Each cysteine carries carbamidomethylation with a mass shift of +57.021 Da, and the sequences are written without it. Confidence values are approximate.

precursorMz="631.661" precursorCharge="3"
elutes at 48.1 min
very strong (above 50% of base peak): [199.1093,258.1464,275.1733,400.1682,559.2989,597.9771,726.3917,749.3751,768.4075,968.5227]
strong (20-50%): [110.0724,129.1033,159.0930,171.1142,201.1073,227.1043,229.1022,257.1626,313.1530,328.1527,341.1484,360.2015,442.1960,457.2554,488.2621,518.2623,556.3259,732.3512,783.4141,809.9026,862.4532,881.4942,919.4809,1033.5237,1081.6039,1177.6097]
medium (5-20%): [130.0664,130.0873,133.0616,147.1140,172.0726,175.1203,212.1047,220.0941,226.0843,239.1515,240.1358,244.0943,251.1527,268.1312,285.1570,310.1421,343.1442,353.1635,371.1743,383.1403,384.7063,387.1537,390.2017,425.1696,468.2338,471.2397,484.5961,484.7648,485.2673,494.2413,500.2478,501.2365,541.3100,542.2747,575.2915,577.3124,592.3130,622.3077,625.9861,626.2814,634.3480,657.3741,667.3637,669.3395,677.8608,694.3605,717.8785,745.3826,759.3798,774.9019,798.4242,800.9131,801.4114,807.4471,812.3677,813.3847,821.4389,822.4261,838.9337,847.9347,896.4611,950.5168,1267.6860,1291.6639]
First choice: TPENPSWLSLHLQDQK
Estimated probability: 99%
Other contenders: -
Modifications: none; Chemical formula: C84H129N23O27; Theoretical neutral mass: 1891.9428 Da; Protein: Sex hormone-binding globulin (SHBG, P04278); Position in protein: 270-285; Protein's organism: Homo sapiens; Precursor neutral mass: 1891.961 Da; Order not shown by the fragments: H11-L12
Annotation:
726.3917	y12^2
258.1464	y2-NH3
275.1733	y2
597.9771	y15^3
199.1093	b2
968.5227	y8
768.4075	y6
257.1626	y2-H2O
129.1033	y1-H2O
171.1142	a2
783.4141	y13^2
341.1484	int PEN
159.0930	imm W
227.1043	int PE
442.1960	b4
110.0724	imm H
809.9026	b14^2
328.1527	b3
1081.6039	y9
518.2623	y4
881.4942	y7
384.7063	y6^2
494.2413	int HLQD
147.1140	y1
812.3677	b7
847.9347	y14^2
310.1421	b3-H2O
390.2017	y3
677.8608	y11^2
130.0873	y1-NH3
634.3480	y10^2
371.1743	int PSW
1267.6860	y10
485.2673	y8^2 iso1
244.0943	int EN
251.1527	int LH
625.9861	p-NH3^3
626.2814	b6
838.9337	y14-H2O^2
353.1635	int PSW-H2O
484.7648	y8^2
541.3100	y9^2
501.2365	y4-NH3
425.1696	b4-NH3
774.9019	y13-NH3^2
226.0843	int EN-H2O
212.1047	int NP
717.8785	y12-NH3^2
500.2478	y4-H2O
896.4611	y15^2
950.5168	y8-H2O

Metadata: Sample from Homo sapiens. Dissociation method: HCD.